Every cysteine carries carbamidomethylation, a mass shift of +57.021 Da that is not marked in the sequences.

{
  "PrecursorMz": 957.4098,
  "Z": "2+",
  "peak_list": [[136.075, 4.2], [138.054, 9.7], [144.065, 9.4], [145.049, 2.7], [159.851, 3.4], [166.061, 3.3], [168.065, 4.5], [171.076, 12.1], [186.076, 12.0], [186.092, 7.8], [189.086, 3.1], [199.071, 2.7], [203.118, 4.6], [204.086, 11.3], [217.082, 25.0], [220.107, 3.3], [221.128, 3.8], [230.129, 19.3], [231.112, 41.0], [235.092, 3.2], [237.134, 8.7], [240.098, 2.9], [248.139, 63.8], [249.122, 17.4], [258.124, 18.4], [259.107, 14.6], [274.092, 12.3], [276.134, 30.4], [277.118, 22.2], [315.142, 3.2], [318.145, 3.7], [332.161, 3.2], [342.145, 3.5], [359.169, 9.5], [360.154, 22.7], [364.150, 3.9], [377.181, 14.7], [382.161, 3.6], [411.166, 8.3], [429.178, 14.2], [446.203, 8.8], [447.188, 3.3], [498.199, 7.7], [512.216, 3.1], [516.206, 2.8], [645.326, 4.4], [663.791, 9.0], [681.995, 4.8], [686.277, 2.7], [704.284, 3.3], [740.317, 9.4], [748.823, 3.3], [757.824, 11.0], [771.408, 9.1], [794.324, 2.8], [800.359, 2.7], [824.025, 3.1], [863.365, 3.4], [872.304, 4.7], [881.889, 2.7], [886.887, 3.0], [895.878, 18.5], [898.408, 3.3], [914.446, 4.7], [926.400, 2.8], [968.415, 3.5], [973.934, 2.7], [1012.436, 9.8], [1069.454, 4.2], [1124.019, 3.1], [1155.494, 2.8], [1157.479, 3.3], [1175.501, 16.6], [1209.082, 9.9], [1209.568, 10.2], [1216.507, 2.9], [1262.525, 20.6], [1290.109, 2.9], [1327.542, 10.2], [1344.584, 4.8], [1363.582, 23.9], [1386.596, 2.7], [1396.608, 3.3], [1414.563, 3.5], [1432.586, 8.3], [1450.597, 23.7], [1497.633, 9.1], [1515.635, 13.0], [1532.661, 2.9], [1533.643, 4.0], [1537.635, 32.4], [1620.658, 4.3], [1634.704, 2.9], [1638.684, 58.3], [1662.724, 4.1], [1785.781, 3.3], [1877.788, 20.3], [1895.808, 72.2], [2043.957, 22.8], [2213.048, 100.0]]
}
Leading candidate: QFTSSTSYNRGDSTFES
Est. probability: 0.99
Mods: none
Elemental formula: C80H116N22O33
Monoisotopic mass: 1912.8075 Da
Explained intensity: 55%
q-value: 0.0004
Source protein: Fibrinogen alpha chain (FGA, P02671)
Ion assignments:
- immonium Y, 136.075
- int. TS-H2O, 171.076
- int. TS, 189.086
- y2-H2O, 217.082
- int. FT-CO, 221.128
- int. FT-H2O, 231.112
- y2, 235.092
- a2, 248.139
- int. FT, 249.122
- b2-H2O, 258.124
- b2-NH3, 259.107
- b2, 276.134
- int. FE, 277.118
- b3-H2O, 359.169
- b3-NH3, 360.154
- y3-H2O, 364.150
- b3, 377.181
- y3, 382.161
- b4-H2O, 446.203
- b4-NH3, 447.188
- y9-NH3++, 498.199
- b12-H2O++, 663.791
- b14-H2O++, 757.824
- b16-H2O++, 895.878
- y9, 1012.436
- b10-NH3, 1155.494
- y10-H2O, 1157.479
- y10, 1175.501
- y11, 1262.525
- b12-NH3, 1327.542
- b12, 1344.584
- y12, 1363.582
- y13-H2O, 1432.586
- y13, 1450.597
- b14-NH3, 1515.635
- b14, 1532.661
- y14, 1537.635
- y15-H2O, 1620.658
- y15, 1638.684
- b15-NH3, 1662.724
- y16, 1785.781

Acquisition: Species of origin: Homo sapiens. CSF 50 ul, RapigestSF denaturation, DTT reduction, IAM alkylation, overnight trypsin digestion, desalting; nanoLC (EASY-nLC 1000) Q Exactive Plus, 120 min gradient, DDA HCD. Experimental condition: material: cerebrospinal fluid. The sample was digested using trypsin. These are deconvoluted peaks, so an ion of higher charge, the precursor included, can appear at its 1+ m/z.